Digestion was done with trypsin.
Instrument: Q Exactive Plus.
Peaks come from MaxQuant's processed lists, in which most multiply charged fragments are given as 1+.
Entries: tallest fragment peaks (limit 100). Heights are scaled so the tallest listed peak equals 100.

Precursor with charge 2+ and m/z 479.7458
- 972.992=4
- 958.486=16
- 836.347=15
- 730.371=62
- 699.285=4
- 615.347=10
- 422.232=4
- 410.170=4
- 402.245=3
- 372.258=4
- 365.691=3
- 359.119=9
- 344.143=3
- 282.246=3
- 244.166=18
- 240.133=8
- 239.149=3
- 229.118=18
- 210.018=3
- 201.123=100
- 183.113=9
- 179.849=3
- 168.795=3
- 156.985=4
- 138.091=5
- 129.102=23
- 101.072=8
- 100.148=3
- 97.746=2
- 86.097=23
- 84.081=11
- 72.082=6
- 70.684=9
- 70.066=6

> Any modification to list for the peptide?
No, none.

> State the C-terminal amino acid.
Lysine, symbol K.

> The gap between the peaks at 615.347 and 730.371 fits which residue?
The spacing of 115.024 matches aspartate (D), whose residue mass is 115.027.

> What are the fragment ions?
244.166: y2; 372.258: y3; 615.347: y5; 730.371: y6; 365.691: y6^2+; 422.232: y7^2+; 229.118: b2; 344.143: b3; 129.102: y1-H2O; 201.123: a2; 958.486: p; 359.119: internal DDQ; 70.066: immonium P; 84.081: immonium K-NH3; 86.097: immonium L/I; 101.072: immonium Q

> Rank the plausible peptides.
DLDDQKPK, probability 99%

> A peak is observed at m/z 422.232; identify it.
What appears at m/z 422.232 is y7^2+, namely the last 7 residues (LDDQKPK), charge 2+.

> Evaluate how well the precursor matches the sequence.
A theoretical m/z of 479.7456 puts the error at +0.3 ppm.

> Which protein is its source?
Outer membrane protein beta-barrel domain-containing protein (BKM63_13415, A0A1J7BS55), residues 34 to 41 (not unique: other genes encoding it, 1).